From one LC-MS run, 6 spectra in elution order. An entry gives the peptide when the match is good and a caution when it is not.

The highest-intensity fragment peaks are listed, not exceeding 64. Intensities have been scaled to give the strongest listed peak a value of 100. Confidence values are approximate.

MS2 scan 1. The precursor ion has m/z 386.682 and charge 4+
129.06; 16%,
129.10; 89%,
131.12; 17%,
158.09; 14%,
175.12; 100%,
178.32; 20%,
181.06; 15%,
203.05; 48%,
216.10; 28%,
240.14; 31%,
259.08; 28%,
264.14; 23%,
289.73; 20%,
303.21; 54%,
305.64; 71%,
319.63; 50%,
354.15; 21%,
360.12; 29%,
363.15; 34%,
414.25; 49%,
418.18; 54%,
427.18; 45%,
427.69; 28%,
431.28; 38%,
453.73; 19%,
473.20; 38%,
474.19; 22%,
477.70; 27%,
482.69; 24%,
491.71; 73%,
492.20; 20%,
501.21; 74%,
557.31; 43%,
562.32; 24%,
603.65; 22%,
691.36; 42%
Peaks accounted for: 158.09 (y1-NH3); 175.12 (y1); 216.10 (int SQ); 259.08 (b2); 303.21 (y2); 319.63 (b5++); 354.15 (b6-H2O++); 360.12 (a3); 363.15 (b6++); 414.25 (y3-NH3); 418.18 (b7-H2O++); 427.18 (b7++); 431.28 (y3); 453.73 (y7++); 482.69 (b8-H2O++); 491.71 (b8++); 501.21 (b4); 562.32 (y4); 691.36 (y5)
Candidate: M[+15.9949]E[-18.0106]ELHSQEMQKR
Match probability: 75%
Lower-ranked matches: M[+15.9949]EE[-18.0106]LHSQEMQKR 10%
Localization is not certain.

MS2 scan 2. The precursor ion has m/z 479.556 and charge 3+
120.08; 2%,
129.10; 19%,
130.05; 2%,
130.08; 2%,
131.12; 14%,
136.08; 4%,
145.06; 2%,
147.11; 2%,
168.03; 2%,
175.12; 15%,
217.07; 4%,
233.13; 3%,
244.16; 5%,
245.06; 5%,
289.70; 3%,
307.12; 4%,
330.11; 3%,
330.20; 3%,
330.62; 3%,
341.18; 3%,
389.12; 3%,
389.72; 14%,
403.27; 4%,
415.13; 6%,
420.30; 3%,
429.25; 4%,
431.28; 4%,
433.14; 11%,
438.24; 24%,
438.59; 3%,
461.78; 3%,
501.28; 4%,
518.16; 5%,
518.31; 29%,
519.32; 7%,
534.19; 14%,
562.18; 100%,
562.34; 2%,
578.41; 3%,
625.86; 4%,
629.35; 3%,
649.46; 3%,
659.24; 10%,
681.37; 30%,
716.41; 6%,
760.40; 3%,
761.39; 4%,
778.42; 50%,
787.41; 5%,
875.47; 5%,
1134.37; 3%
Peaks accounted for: 136.08 (Y immonium); 175.12 (y1); 217.07 (a2); 245.06 (b2); 389.72 (y6++); 415.13 (b4-H2O); 431.28 (y3); 433.14 (b4); 438.24 (y7++); 501.28 (y4-NH3); 518.31 (y4); 534.19 (a5); 562.18 (b5); 659.24 (b6); 681.37 (y5); 761.39 (y6-NH3); 778.42 (y6); 875.47 (y7)
Candidate: M[+15.9949]D[-18.0106]STEPPYSQKR
Match probability: 80%
Lower-ranked matches: M[+15.9949]DST[-18.0106]EPPYSQKR 5%
Localization is not certain.

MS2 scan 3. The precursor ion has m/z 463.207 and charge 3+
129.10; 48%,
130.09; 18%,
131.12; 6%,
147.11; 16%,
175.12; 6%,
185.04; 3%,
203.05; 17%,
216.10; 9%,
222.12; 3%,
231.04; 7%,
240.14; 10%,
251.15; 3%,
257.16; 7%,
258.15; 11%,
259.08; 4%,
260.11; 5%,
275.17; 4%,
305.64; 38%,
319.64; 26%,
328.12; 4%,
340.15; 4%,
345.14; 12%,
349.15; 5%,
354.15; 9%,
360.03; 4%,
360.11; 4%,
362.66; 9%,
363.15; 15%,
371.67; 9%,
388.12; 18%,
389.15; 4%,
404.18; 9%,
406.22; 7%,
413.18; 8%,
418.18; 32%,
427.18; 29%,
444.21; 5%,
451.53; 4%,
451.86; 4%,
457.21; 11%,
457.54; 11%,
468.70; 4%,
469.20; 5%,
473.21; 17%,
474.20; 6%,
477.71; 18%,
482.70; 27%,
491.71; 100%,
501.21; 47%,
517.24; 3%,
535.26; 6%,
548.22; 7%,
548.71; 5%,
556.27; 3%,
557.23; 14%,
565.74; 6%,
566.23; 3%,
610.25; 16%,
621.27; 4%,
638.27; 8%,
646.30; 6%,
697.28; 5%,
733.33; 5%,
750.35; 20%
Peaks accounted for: 129.10 (y1-H2O); 130.09 (y1-NH3); 147.11 (y1); 216.10 (int SQ); 251.15 (int LH); 257.16 (y2-H2O); 258.15 (y2-NH3); 259.08 (b2); 260.11 (int MQ); 275.17 (y2); 319.64 (b5++); 345.14 (int SQE); 354.15 (b6-H2O++); 363.15 (b6++); 388.12 (b3); 406.22 (y3); 418.18 (b7-H2O++); 427.18 (b7++); 444.21 (y7++); 457.21 (precursor-H2O+++); 457.54 (precursor-NH3+++); 473.21 (a4); 482.70 (b8-H2O++); 491.71 (b8++); 501.21 (b4); 517.24 (y4-H2O); 535.26 (y4); 548.22 (b9-H2O++); 548.71 (b9-NH3++); 556.27 (y9-H2O++); 557.23 (b9++); 638.27 (b5); 733.33 (y6-NH3); 750.35 (y6)
Candidate: M[+15.9949]E[-18.0106]ELHSQEMQK
Match probability: 50%
Lower-ranked matches: M[+15.9949]EE[-18.0106]LHSQEMQK 40%
Localization is not certain.

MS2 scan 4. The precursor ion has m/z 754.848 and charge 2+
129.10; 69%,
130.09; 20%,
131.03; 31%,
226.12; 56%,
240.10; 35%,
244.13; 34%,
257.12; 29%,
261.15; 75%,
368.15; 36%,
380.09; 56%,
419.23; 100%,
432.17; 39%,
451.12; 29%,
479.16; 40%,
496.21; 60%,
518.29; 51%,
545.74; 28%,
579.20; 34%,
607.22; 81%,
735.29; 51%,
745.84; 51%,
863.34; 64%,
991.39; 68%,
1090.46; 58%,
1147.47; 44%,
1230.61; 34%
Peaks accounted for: 129.10 (y1-H2O); 130.09 (y1-NH3); 244.13 (y2-NH3); 257.12 (int QQ); 261.15 (y2); 419.23 (y4); 479.16 (b4); 518.29 (y5); 607.22 (b5); 735.29 (b6); 745.84 (precursor-H2O++); 863.34 (b7); 991.39 (b8); 1090.46 (b9); 1147.47 (b10)
Candidate: M[+15.9949]YD[-18.0106]AQQQQVGTNK
Match probability: 85%
Lower-ranked matches: none found
Matched intensity: 66% | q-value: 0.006

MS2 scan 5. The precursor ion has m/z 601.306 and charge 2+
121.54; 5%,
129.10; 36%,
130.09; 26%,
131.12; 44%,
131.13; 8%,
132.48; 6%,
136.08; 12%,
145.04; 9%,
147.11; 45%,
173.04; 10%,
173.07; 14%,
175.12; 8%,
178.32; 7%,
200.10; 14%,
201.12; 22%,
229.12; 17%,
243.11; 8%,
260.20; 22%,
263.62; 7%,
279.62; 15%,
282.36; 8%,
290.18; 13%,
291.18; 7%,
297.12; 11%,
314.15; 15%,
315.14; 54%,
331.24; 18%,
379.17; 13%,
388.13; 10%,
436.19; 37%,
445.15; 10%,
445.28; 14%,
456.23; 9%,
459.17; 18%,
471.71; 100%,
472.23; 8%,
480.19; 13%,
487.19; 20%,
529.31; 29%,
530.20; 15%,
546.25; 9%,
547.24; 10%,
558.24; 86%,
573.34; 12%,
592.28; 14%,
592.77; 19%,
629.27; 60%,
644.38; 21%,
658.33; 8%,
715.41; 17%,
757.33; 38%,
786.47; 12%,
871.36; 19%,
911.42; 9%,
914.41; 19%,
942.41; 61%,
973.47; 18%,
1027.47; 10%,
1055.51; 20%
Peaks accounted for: 129.10 (y1-H2O); 130.09 (y1-NH3); 147.11 (y1); 260.20 (y2); 314.15 (int AQN); 331.24 (y3); 445.28 (y4); 487.19 (b5); 558.24 (b6); 573.34 (y5); 629.27 (b7); 644.38 (y6); 715.41 (y7); 757.33 (b8); 786.47 (y8); 871.36 (b9); 942.41 (b10); 1055.51 (b11)
Candidate: M[+15.9949]AT[-18.0106]NAAAQNAIK
Match probability: 85%
Lower-ranked matches: none found
Matched intensity: 44% | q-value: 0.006

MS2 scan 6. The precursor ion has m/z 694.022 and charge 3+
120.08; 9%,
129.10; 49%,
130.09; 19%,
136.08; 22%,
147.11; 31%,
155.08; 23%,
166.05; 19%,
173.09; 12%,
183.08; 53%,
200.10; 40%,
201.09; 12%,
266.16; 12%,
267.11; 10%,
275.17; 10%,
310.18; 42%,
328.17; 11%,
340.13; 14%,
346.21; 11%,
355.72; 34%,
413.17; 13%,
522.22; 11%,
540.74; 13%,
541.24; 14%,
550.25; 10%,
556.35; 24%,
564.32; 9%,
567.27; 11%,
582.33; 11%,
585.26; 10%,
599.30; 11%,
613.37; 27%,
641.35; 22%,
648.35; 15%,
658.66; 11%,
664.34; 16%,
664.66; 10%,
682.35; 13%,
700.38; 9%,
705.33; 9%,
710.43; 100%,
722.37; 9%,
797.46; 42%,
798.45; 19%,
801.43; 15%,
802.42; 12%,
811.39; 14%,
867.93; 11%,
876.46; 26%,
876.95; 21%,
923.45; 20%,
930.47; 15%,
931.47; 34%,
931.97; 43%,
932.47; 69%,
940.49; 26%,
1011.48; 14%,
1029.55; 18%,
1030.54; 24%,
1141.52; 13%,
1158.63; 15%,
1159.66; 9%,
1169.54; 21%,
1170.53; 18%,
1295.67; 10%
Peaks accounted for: 129.10 (y1-H2O); 130.09 (y1-NH3); 147.11 (y1); 173.09 (a2); 183.08 (b2-H2O); 200.10 (int AGA); 201.09 (b2); 275.17 (y3); 346.21 (y4); 355.72 (y8++); 556.35 (y6); 613.37 (y7); 710.43 (y8); 797.46 (y9); 811.39 (b16++); 867.93 (b17++); 923.45 (b19-NH3++); 931.47 (y19-H2O++); 931.97 (y19-NH3++); 932.47 (y19-NH3++ 13C); 940.49 (y19++); 1170.53 (b11); 1295.67 (y14-NH3)
Candidate: AEN[+0.9840]QRPAEDSALSPGPLAGAK
Match probability: 15%
Lower-ranked matches: AENQRPAEDSALSPGPLAGAK selected as M+1 10%; AENQ[+0.9840]RPAEDSALSPGPLAGAK 5%

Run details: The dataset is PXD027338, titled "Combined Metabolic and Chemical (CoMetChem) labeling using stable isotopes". The biological source of the sample is Mus musculus. Experimental condition: strain: RAW 264.7; material: histones from macrophage cell nuclei; extract: acid extraction, chemical acetylation with 13C4,D6-acetic anhydride, tryptic digest; method: nano-LC-MS/MS, Orbitrap, DDA with inclusion list. For digestion, trypsin was used. Fragmentation was carried out by HCD.